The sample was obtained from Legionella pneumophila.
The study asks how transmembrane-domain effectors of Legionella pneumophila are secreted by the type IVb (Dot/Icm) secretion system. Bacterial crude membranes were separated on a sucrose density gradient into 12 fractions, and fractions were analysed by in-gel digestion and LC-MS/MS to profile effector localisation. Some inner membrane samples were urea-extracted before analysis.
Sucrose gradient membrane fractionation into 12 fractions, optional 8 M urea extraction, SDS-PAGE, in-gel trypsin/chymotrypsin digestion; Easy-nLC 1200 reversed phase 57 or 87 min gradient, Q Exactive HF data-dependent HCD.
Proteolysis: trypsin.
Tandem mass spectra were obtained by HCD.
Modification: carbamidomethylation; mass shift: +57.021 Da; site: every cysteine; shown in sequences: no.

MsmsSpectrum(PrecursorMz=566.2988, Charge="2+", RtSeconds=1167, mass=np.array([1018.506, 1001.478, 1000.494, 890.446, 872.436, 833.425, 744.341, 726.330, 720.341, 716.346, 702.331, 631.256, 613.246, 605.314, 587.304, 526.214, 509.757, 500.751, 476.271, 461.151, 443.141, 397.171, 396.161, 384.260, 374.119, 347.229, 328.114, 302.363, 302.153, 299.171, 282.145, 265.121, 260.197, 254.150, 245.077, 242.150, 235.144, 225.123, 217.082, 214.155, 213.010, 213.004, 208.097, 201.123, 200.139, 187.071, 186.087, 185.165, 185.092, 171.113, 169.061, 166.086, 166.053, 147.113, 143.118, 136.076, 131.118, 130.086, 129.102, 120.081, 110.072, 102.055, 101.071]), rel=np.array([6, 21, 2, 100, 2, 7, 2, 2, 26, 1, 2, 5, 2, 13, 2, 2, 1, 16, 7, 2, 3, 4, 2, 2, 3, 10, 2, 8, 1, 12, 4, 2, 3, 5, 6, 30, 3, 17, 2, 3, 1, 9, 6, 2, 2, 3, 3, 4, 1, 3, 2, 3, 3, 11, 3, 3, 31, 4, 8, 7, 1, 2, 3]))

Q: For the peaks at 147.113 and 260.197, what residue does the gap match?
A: The step is 113.084; leucine or isoleucine (L/I) has residue mass 113.084 and matches it.

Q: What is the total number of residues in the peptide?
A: 10 residues long.

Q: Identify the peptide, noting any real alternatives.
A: IQGIDEESIK
Probability: 0.99

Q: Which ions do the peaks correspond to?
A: 101.07: imm Q; 102.06: imm E; 129.10: y1-H2O; 130.09: y1-NH3; 143.12: int GI-CO; 147.11: y1; 171.11: int GI; 186.09: int QG; 201.12: int SI; 214.16: a2; 217.08: int ES; 225.12: b2-NH3; 242.15: b2; 245.08: int DE; 260.20: y2; 282.15: b3-NH3; 299.17: b3; 347.23: y3; 374.12: int DEE; 461.15: int DEES; 476.27: y4; 500.75: y9-H2O^2+; 509.76: y9^2+; 587.30: y5-H2O; 605.31: y5; 702.33: y6-H2O; 720.34: y6; 833.43: y7; 872.44: y8-H2O; 890.45: y8; 1000.49: y9-H2O; 1001.48: y9-NH3; 1018.51: y9

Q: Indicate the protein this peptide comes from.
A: Methionine import ATP-binding protein MetN (metN, Q5ZUG5), residues 105 to 114.